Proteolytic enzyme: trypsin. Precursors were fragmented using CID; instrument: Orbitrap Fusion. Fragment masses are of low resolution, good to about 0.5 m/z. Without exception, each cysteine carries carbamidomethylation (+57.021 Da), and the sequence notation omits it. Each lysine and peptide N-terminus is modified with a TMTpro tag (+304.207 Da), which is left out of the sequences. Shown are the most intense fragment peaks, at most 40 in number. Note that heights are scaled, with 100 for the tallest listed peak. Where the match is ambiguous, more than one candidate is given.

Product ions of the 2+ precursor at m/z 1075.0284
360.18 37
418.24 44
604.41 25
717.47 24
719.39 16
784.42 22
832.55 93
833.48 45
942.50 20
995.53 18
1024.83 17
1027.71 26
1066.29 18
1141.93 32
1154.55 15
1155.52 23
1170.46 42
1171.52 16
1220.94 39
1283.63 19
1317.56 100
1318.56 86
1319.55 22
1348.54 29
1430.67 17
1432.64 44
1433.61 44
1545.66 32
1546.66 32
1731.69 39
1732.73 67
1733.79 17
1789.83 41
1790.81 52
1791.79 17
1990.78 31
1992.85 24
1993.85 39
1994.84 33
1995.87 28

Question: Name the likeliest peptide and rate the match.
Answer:
1. LWLDYCQFLMDQGR 0.99

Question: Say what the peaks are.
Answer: 360.18: y3, 418.24: b1, 604.41: b2, 717.47: b3, 719.39: y6, 832.55: b4, 833.48: b4 M+1, 995.53: b5, 1066.29: p-H2O^2, 1154.55: y9, 1155.52: b6, 1283.63: b7, 1317.56: y10, 1318.56: y10 M+1, 1430.67: b8, 1432.64: y11, 1433.61: y11 M+1, 1545.66: y12, 1546.66: y12 M+1, 1731.69: y13, 1789.83: b11, 1790.81: b11 M+1